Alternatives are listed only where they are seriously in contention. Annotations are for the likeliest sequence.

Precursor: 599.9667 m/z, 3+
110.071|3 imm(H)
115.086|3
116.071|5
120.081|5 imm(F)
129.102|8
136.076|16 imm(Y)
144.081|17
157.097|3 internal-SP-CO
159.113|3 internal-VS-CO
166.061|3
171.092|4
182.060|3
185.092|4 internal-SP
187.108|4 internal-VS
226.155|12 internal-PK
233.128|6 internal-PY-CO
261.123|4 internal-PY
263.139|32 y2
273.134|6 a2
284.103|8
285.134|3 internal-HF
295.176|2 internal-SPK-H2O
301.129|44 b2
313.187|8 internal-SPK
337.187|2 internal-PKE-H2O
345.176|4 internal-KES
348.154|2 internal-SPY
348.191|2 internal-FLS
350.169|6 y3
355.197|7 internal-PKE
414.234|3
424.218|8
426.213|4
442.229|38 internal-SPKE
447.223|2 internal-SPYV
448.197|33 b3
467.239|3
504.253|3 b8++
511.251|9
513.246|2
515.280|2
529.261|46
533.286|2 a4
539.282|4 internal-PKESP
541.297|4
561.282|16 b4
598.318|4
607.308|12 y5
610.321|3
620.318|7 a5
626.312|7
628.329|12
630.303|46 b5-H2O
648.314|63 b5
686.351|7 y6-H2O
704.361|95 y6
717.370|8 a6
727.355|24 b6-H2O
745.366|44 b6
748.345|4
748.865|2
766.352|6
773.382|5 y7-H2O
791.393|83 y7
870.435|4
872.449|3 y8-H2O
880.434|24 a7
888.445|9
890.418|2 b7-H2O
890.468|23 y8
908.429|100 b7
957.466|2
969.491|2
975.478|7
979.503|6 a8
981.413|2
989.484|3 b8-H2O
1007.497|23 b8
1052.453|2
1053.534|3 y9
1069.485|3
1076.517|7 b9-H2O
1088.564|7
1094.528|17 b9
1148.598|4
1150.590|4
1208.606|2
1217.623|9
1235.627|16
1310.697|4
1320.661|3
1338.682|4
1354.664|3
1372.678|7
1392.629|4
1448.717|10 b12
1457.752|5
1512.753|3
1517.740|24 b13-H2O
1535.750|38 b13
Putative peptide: YHFLSPYVSPKESPF - very strong
Chemical formula: C88H120N18O23; Monoisotopic mass: 1796.8774 Da; Bond coverage: 11 of 14; Protein match: Transferrin receptor protein 1 (TFRC, P02786); Residues: 683-697; Organism: Homo sapiens

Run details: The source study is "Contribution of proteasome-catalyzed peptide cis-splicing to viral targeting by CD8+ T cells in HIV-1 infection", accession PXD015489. The sample was taken from Homo sapiens. Cells lysed, HLA-I complexes immunoprecipitated with W6/32, peptides acid-eluted, RP-HPLC fractionated (odd/even pools without beta2-microglobulin), label-free LC-MS/MS on Orbitrap Fusion Lumos with de novo sequencing. Sample details: strain: CD4.221 HLA-C*03:03 transfectant; material: B cell line cells; treatment: HIV-1 NL4-3 infection; extract: HLA class I-bound peptides (W6/32 immunoprecipitation). There was no protease digestion in this experiment. Instrument = Orbitrap Fusion Lumos.